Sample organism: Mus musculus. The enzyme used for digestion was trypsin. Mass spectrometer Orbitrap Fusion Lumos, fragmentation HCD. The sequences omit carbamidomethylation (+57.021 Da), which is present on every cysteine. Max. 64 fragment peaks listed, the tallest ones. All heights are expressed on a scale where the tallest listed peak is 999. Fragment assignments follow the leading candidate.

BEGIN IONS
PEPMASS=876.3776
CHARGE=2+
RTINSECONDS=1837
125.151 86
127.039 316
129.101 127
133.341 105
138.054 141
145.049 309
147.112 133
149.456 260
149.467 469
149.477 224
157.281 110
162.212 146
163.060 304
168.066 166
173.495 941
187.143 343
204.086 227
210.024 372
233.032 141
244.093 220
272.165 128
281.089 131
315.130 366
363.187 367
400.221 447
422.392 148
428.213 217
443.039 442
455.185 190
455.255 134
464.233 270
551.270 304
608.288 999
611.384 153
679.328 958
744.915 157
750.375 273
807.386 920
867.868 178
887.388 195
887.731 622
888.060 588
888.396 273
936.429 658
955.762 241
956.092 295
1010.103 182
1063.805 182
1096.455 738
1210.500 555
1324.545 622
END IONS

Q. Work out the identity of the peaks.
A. 129.101 y1-H2O | 147.112 y1 | 244.093 int(DAG) | 315.130 b4 | 363.187 y3 | 400.221 a5 | 428.213 b5 | 464.233 y4 | 551.270 y5 | 608.288 y6 | 679.328 y7 | 807.386 y9 | 867.868 precursor-NH3++ | 936.429 y10 | 1096.455 y11 | 1210.500 y12 | 1324.545 y13

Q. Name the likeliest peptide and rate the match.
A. ADAGLNNCEGAAGSTSEK, 0.99

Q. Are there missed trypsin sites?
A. It has none.

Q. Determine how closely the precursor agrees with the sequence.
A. Calculation gives m/z 876.3787, hence an error of -1.2 ppm.